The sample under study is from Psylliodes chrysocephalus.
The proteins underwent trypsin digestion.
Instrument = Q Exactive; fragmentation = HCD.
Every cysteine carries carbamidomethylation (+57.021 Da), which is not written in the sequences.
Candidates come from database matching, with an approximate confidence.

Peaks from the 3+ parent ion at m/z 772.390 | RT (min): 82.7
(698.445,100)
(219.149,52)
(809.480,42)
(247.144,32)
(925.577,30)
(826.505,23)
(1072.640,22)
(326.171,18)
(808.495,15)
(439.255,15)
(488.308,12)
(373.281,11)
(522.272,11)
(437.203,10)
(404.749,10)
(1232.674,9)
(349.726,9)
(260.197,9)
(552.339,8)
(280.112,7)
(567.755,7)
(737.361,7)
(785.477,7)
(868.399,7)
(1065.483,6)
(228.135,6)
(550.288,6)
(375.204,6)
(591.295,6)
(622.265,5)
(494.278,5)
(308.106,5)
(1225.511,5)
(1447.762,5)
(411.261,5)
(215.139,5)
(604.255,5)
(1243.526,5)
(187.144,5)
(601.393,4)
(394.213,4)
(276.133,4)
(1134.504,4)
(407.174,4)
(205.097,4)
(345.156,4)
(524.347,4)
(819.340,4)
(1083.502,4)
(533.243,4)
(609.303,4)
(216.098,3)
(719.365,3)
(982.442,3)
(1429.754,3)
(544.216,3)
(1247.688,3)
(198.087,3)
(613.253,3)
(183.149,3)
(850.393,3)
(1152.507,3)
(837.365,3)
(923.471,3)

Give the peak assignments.
260.197 y2; 373.281 y3; 187.144 y3^2+; 488.308 y4; 601.393 y5; 698.445 y6; 349.726 y6^2+; 826.505 y7; 925.577 y8; 1072.640 y9; 1232.674 y10; 1447.762 y13; 247.144 b2; 394.213 b3; 522.272 b5; 609.303 b6; 737.361 b8; 868.399 b9; 982.442 b11; 1083.502 b12; 1243.526 b13; 808.495 y7-H2O; 809.480 y7-NH3; 404.749 y7-H2O^2+; 1429.754 y13-H2O; 591.295 b6-H2O; 850.393 b9-H2O; 1065.483 b12-H2O; 1225.511 b13-H2O; 219.149 a2; 494.278 a5; 198.087 GAS-H2O internal; 205.097 FG internal; 216.098 GAS internal; 228.135 VQ internal; 276.133 FGA internal; 280.112 CF-CO internal; 308.106 CF internal; 326.171 PLD internal; 375.204 FVQ internal; 407.174 CFV internal; 439.255 PLDL internal; 552.339 PLDLL internal

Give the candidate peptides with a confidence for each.
FVFGASAGMGGTCFVQPLDLLK
Match confidence: 99%
Next best: none

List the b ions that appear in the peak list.
b2, b3, b5, b6, b8, b9, b11, b12 and b13.